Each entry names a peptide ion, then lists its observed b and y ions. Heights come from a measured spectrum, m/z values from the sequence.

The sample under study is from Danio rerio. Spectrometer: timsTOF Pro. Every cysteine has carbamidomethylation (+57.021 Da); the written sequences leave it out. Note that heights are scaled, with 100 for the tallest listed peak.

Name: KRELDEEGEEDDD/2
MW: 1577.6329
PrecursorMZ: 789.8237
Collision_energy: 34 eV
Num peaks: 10
527.330 24 b4
642.357 50 b5
679.205 100 y6
771.400 47 b6
900.442 26 b7
937.291 100 y8
957.464 63 b8
1215.549 66 b10
1330.576 82 b11
1450.545 58 y12

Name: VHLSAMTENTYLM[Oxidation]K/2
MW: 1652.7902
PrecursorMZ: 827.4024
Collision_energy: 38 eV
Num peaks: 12
437.251 12 b4
508.288 15 b5
570.296 68 y4
639.328 46 b6
785.386 100 y6
914.429 23 y7
1015.477 35 y8
1084.509 52 b10
1146.517 37 y9
1217.554 48 y10
1304.586 47 y11
1417.670 11 y12

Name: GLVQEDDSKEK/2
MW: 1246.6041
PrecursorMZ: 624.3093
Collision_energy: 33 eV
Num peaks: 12
276.155 54 y2
398.240 11 b4
404.250 36 y3
491.282 45 y4
527.282 27 b5
606.309 46 y5
721.336 39 y6
844.368 33 b8
850.379 100 y7
972.463 46 b9
978.437 38 y8
1077.506 11 y9

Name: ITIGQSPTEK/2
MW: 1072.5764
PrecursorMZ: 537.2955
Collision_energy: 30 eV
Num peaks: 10
215.139 19 b2
276.155 29 y2
377.203 90 y3
385.245 25 b4
474.256 42 y4
561.288 82 y5
689.346 20 y6
746.368 62 y7
859.452 100 y8
960.500 52 y9

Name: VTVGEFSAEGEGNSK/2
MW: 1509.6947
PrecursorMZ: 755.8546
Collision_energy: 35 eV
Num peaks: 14
201.123 39 b2
405.209 44 y4
486.256 88 b5
534.252 36 y5
591.273 100 y6
633.324 39 b6
720.356 19 b7
791.353 71 y8
791.393 69 b8
878.385 15 y9
1025.453 19 y10
1154.496 41 y11
1211.517 53 y12
1310.586 22 y13